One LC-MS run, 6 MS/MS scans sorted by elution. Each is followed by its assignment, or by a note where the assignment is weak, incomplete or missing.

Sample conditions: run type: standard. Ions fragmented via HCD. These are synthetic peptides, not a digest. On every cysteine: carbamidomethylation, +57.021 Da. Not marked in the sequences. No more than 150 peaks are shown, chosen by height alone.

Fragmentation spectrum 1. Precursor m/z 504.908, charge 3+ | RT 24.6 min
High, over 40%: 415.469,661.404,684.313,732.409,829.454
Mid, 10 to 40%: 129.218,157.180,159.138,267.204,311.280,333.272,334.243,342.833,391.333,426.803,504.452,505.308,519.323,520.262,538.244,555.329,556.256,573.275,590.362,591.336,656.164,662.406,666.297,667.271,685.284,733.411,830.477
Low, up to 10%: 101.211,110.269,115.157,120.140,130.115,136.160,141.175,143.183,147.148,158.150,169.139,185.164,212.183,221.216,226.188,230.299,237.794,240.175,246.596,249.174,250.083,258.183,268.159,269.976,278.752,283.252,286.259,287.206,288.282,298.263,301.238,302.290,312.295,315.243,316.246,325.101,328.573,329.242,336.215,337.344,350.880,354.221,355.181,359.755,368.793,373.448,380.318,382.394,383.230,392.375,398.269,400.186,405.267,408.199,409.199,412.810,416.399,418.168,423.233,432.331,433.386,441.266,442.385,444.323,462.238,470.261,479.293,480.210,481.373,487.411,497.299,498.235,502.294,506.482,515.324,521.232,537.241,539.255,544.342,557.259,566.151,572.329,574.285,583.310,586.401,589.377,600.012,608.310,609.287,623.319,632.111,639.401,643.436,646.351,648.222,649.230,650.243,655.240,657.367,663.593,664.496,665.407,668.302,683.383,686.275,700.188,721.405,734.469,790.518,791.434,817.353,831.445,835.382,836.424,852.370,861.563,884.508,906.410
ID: EHSSDQPAAASVWK
Confidence in the match: about even
Measured neutral mass: 1511.702 Da
Peak labels: 829.45 [y8] | 732.41 [y7] | 733.41 [y7 M+1] | 418.17 [b8-NH3++] | 572.33 [y5-H2O] | 470.26 [y9-H2O++]

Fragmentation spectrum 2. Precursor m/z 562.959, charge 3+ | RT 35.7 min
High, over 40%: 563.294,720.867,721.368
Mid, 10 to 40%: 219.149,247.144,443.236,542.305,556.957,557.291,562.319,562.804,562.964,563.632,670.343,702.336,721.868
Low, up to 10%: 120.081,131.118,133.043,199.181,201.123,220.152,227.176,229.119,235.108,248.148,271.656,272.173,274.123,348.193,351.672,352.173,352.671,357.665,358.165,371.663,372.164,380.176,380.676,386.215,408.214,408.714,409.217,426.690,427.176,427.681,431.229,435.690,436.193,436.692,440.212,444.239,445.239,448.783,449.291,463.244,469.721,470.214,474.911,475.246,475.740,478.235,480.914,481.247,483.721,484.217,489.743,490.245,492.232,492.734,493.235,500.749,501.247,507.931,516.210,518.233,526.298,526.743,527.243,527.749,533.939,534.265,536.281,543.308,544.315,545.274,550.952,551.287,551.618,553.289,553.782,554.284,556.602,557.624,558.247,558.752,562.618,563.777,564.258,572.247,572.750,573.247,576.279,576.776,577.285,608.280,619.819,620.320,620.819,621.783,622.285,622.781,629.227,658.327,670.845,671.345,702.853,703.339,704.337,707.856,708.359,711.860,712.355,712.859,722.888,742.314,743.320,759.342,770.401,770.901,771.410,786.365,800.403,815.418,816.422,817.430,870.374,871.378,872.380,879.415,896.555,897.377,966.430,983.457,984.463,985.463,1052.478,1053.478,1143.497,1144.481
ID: FVTTLFVNQSSKCR
Confidence in the match: highly likely
Modifications: only the fixed ones
Calculated monoisotopic mass: 1685.8559 Da
Intensity explained: 50%
Measured neutral mass: 1685.855 Da
Peak labels: 720.87 [y12++] | 721.37 [y12++ M+1] | 219.15 [a2] | 557.29 [prec-H2O+++ M+1] | 556.96 [prec-H2O+++] | 721.87 [y12++ M+2] | 562.96 [prec+++] | 247.14 [b2] | 670.34 [y11++] | 619.82 [y10++] | 670.85 [y11++ M+1] | 557.62 [prec-H2O+++ M+2] | 120.08 [immonium F] | 620.32 [y10++ M+1] | 770.40 [y13++] | 770.90 [y13++ M+1] | 133.04 [immonium C(cam)] | 220.15 [a2 M+1] | 711.86 [y12-H2O++] | 348.19 [b3] | 489.74 [y8++] | 480.91 [y12+++] | 671.35 [y11++ M+2] | 248.15 [b2 M+1] | 431.23 [b4-H2O] | 440.21 [y7++] | 481.25 [y12+++ M+1] | 490.25 [y8++ M+1] | 620.82 [y10++ M+2] | 771.41 [y13++ M+2] | 879.42 [y7] | 201.12 [int VT] | 463.24 [y3]

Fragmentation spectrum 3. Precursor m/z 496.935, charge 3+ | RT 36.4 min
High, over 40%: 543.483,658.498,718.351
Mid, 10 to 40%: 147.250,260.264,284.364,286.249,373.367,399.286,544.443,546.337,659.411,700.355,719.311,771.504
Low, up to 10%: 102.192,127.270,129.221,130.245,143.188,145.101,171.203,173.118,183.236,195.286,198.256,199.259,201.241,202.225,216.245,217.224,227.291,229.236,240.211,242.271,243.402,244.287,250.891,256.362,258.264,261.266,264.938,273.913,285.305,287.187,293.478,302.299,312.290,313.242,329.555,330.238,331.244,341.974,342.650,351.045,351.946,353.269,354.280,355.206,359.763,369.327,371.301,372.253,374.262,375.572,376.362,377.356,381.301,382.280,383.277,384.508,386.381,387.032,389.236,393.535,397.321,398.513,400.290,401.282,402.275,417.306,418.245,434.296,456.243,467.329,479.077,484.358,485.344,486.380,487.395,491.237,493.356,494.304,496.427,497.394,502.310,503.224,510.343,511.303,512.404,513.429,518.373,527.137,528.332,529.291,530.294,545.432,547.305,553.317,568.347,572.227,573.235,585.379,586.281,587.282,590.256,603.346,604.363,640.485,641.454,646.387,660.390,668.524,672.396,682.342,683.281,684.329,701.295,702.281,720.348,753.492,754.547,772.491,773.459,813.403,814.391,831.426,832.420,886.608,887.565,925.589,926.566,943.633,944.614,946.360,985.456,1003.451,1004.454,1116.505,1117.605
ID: KSNSEGDLDGLILK
Confidence in the match: about even
Measured neutral mass: 1487.783 Da
Peak labels: 771.50 [y7] | 1003.45 [b10] | 753.49 [y7-H2O] | 1116.51 [b11] | 1004.45 [b10 M+1]

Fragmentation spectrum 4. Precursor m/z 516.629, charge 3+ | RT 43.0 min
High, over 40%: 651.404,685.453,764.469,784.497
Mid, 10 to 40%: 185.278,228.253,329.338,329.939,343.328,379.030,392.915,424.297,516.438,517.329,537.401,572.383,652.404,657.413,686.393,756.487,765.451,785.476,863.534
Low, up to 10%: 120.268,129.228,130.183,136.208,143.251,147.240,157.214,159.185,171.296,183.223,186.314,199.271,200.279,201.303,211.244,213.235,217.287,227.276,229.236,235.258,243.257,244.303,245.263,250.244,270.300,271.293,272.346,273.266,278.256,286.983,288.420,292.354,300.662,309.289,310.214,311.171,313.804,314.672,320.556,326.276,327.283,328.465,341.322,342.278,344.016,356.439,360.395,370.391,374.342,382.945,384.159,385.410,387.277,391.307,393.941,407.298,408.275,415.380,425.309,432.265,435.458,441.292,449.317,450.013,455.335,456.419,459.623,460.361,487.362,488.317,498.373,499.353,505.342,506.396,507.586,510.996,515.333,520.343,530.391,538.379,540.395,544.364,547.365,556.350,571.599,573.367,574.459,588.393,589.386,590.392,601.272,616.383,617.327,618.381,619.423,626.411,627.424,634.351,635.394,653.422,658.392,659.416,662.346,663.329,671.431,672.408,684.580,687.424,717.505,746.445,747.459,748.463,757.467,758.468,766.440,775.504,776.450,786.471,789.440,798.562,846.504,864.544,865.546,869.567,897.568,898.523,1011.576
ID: GGRPFGLVINLNYK
Confidence in the match: about even
Measured neutral mass: 1546.865 Da
Peak labels: 766.44 [b8-H2O] | 1011.58 [b10]

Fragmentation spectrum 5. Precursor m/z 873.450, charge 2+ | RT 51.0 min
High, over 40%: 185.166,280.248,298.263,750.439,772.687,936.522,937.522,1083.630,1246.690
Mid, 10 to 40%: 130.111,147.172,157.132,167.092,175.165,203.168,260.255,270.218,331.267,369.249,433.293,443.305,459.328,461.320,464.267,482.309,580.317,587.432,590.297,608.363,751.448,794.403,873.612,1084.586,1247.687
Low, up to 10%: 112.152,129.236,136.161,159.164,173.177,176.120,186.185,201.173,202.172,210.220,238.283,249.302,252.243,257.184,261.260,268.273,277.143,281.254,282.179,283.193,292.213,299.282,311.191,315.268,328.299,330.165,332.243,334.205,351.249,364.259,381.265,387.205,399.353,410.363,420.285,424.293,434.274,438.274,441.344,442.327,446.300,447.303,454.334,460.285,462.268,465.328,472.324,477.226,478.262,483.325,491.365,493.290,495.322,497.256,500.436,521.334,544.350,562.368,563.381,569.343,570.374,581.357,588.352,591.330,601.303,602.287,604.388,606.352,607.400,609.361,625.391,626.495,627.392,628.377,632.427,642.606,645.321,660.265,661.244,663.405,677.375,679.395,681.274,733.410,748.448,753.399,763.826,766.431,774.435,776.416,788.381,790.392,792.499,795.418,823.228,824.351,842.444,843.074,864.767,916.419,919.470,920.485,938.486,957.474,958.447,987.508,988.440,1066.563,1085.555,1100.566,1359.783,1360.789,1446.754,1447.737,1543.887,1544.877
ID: TTPSIYFWYQQALK
Confidence in the match: about even
Measured neutral mass: 1744.885 Da
Peak labels: 645.32 [b6-H2O] | 1446.75 [y11] | 919.47 [y7-NH3]

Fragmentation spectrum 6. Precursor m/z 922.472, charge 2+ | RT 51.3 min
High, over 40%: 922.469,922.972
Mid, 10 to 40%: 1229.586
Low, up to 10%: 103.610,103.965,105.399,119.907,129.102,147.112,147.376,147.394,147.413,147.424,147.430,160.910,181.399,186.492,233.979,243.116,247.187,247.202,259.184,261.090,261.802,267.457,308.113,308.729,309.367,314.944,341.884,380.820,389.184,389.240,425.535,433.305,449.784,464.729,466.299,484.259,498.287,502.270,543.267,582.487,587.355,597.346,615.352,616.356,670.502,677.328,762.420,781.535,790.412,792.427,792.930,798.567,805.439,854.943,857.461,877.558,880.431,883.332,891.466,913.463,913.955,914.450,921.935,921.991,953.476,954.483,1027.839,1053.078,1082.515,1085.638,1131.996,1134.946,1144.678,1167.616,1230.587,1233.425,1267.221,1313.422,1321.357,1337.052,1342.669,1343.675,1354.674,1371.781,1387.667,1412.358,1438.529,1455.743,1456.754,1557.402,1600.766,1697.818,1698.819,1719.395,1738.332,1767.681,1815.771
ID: MEKLLFEYLCQLEK
Confidence in the match: almost certain
Modifications: only the fixed ones
Calculated monoisotopic mass: 1842.9260 Da
Intensity explained: 77%
Measured neutral mass: 1842.929 Da
Peak labels: 922.47 [prec++] | 922.97 [prec++ M+1] | 1229.59 [y9] | 1342.67 [y10] | 502.27 [b4] | 1082.52 [y8] | 615.35 [b5] | 792.43 [y12++] | 953.48 [y7] | 1230.59 [y9 M+1] | 1343.68 [y10 M+1] | 129.10 [y1-H2O] | 1455.74 [y11] | 792.93 [y12++ M+1] | 762.42 [b6] | 677.33 [y5] | 913.46 [prec-H2O++] | 389.18 [b3] | 1456.75 [y11 M+1] | 1167.62 [b9] | 790.41 [y6] | 891.47 [b7] | 484.26 [b4-H2O] | 1698.82 [b13 M+1] | 616.36 [b5 M+1] | 261.09 [b2] | 954.48 [y7 M+1] | 597.35 [b5-H2O] | 147.11 [y1] | 1697.82 [b13] | 587.36 [a5] | 389.24 [y3]